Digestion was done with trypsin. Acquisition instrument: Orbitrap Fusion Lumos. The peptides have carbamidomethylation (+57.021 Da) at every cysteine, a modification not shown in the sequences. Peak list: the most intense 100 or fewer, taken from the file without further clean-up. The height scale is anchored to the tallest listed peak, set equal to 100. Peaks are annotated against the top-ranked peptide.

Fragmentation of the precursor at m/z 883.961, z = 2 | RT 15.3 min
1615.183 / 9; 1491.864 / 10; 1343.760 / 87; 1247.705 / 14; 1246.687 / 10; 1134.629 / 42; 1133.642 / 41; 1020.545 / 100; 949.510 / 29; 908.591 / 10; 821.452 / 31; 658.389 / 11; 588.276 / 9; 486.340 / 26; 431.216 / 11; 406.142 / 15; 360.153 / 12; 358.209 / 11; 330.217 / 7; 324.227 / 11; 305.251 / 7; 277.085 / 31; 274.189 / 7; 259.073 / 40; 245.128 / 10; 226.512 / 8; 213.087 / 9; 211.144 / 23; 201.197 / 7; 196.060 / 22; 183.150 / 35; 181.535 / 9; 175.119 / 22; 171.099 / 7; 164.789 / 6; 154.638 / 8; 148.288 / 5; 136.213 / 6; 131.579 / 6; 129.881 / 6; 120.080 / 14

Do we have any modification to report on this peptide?
Yes, it has oxidation on M2.

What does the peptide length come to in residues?
Peptide length = 15 residues.

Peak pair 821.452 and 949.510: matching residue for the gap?
Here the gap is 128.058, a match for glutamine (Q) with its residue mass of 128.059.

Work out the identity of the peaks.
y1 +R (175.119), y2 +V (274.189), y4 +VL (486.340), y6 +GD (658.389), y7 +Y (821.452), y8 +Q (949.510), y9 +A (1020.545), y10 +I (1133.642), y12 +PI (1343.760), b2 +EM[Oxidation] (277.085), b2-CH4SO (213.087), b2-H2O (259.073), b3-CH4SO (360.153), b3-H2O (406.142), int. PI-CO (183.150), int. PI (211.144), int. FP (245.128), int. PII (324.227), immonium F (120.080)

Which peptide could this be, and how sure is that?
EM[Oxidation]FPIIAQYGDVLVR, probability 99%

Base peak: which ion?
For m/z 1020.545, the assignment is y9: the last 9 residues (AQYGDVLVR), charge 1+.

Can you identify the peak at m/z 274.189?
Ion y2 is the peak at m/z 274.189: the last 2 residues (VR), charge 1+.

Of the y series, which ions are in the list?
y1, y2, y4, y6, y7, y8, y9, y10 and y12.

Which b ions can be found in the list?
b2.